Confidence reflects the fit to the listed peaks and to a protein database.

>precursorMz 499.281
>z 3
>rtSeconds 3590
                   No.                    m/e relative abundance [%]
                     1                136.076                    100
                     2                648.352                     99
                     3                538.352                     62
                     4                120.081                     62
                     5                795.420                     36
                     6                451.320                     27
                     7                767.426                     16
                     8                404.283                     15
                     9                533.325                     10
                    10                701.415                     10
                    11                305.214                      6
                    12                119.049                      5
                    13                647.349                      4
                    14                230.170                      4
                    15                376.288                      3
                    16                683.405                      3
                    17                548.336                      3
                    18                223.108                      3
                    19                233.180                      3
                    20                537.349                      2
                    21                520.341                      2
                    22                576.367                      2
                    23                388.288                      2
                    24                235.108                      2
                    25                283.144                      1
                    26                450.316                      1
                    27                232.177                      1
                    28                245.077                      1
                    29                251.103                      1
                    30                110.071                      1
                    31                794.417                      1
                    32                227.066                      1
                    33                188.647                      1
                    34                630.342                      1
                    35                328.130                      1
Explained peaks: 120.08 is imm(F) | 136.08 is imm(Y) | 223.11 is internal YS-CO | 227.07 is internal ED-H2O | 245.08 is internal ED | 251.10 is internal YS | 305.21 is whole tag | 376.29 is a1 | 404.28 is b1 | 451.32 is y1 | 520.34 is y2-H2O | 533.33 is b2 | 538.35 is y2 | 630.34 is b3-H2O | 648.35 is b3 | 683.41 is y3-H2O | 701.42 is y3 | 767.43 is a4 | 795.42 is b4
Ranking:
* [TMTpro]-VEDFYSK[TMTpro] (high, 99%)
Backbone bonds with an ion: 6 of 6 | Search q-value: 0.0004 | Neutral mass: 1494.821 Da | Stretches of unproven order: none

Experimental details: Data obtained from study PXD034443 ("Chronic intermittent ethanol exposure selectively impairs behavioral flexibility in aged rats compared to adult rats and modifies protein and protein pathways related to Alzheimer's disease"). Sample species: Rattus norvegicus. Recorded for this sample: material: hippocampus; time: aged (70 weeks old at start); tmt mix: ethanol gavage and water gavage rats; fraction: 2. For digestion, trypsin was used. Instrument of acquisition: Q Exactive HF.